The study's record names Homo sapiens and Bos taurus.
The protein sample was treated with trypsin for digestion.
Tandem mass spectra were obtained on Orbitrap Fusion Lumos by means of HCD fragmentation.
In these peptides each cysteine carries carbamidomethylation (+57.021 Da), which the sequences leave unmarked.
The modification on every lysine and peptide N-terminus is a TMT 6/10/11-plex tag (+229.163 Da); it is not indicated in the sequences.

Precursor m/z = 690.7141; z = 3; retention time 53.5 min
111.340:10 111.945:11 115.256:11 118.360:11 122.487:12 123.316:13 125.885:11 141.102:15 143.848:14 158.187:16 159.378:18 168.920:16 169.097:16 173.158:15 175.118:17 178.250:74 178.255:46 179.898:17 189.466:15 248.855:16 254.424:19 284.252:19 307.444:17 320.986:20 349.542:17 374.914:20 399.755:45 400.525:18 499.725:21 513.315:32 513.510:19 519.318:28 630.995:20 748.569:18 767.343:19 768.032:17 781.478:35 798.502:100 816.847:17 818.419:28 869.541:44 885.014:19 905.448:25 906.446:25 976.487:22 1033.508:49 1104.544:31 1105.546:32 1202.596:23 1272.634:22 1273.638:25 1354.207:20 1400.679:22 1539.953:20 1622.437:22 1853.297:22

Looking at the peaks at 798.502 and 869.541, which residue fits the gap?
Peak-to-peak difference 71.039; matches alanine (A), residue mass 71.037.

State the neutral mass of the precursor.
2069.120 Da, from (m/z − 1.00728) × 3.

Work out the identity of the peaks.
y1	175.118
y4	513.315
y7	818.419
y8	905.448
y9	976.487
y10	1033.508
y11	1104.544
y13	1272.634
b5	798.502
b5++	399.755
b6	869.541
b8++	519.318
b5-NH3	781.478
y8 iso1	906.446
y11 iso1	1105.546
y13 iso1	1273.638

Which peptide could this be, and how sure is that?
RVVVDAPAGASSSMPLQR - 0.99

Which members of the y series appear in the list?
y1, y4, y7, y8, y9, y10, y11 and y13.